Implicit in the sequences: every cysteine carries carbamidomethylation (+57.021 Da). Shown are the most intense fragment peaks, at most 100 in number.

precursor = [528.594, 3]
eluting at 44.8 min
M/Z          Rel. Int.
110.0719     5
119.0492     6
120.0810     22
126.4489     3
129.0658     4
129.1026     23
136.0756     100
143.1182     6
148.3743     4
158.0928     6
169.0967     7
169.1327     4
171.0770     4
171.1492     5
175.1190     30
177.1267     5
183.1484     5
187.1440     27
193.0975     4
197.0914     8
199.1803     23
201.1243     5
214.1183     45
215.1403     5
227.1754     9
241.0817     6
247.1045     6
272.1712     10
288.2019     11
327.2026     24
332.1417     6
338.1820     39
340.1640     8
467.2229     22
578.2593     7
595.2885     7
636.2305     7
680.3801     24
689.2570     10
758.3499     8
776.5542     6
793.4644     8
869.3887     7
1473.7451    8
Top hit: VNIIQEEYQEYR - 99%
Modifications: none | Elemental formula: C70H106N18O24 | Observed mass: 1582.760 Da | Residues whose order the peaks leave open: V1-N2, I4-E7
Matched peaks: 175.1190 is y1, 338.1820 is y2, 467.2229 is y3, 595.2885 is y4, 758.3499 is y5, 214.1183 is b2, 327.2026 is b3, 158.0928 is y1-NH3, 578.2593 is y4-NH3, 197.0914 is b2-NH3, 199.1803 is internal II-CO, 227.1754 is internal II, 136.0756 is Y immonium

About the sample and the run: This one is from Homo sapiens. Proteolysis was carried out with trypsin. Dissociation method: HCD.